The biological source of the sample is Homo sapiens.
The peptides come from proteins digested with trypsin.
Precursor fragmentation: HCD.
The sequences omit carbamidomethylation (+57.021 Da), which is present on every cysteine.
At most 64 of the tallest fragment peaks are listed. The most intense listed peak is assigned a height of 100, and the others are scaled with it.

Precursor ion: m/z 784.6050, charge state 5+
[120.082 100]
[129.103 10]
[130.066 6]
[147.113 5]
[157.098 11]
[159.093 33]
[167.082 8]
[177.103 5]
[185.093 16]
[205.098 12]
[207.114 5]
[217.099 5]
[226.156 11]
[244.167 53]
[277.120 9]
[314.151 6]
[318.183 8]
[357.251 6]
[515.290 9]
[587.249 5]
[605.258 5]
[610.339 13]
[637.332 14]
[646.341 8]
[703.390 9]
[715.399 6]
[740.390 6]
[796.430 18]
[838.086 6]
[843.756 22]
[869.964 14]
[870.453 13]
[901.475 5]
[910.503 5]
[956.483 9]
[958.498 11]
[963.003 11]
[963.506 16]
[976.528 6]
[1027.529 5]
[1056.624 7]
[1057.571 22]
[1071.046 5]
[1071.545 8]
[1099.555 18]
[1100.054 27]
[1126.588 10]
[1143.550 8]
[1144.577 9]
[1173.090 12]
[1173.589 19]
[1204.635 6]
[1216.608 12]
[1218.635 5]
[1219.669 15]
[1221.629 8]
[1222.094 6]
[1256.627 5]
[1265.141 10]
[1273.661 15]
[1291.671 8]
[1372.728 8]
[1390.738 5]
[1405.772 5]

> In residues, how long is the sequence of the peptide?
Number of residues: 31.

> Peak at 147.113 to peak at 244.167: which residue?
gap=97.054; residue=proline (P); residue mass=97.053

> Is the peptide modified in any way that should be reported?
No, there is none to report.

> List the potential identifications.
FGIFIHWGVFSVPSFGSEWFWWYWQKEKIPK
Confidence: 99%

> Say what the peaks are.
F immonium at 120.082; y1-H2O at 129.103; y1 at 147.113; GV internal at 157.098; W immonium at 159.093; PS-H2O internal at 167.082; a2 at 177.103; PS internal at 185.093; b2 at 205.098; y2-H2O at 226.156; y2 at 244.167; b3 at 318.183; y3 at 357.251; PSFGSE internal at 605.258; b11-H2O^2 at 637.332; b11^2 at 646.341; y10^2 at 703.390; b6 at 715.399; y11^2 at 796.430; y19^3 at 843.756; y12^2 at 869.964; b7 at 901.475; b8 at 958.498; y13^2 at 963.003; y13^2 M+1 at 963.506; y14^2 at 1027.529; y8 at 1056.624; b9 at 1057.571; y15^2 at 1071.046; y15^2 M+1 at 1071.545; y16^2 at 1099.555; y16^2 M+1 at 1100.054; y17^2 at 1173.090; y17^2 M+1 at 1173.589; b10 at 1204.635; y18^2 at 1216.608; y19-NH3^2 at 1256.627; y19^2 at 1265.141; b11-H2O at 1273.661; b11 at 1291.671; b12-H2O at 1372.728; b12 at 1390.738; y10 at 1405.772

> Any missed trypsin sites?
The enzyme failed to cut after K26 and K28, giving a count of 2.

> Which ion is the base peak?
Peak at m/z 120.082, assigned F immonium: the immonium ion of phenylalanine.

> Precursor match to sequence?
Calculation gives m/z 784.5983, hence an error of +8.5 ppm.

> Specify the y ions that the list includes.
y1, y2, y3, y8, y10, y11, y12, y13, y14, y15, y16, y17, y18 and y19.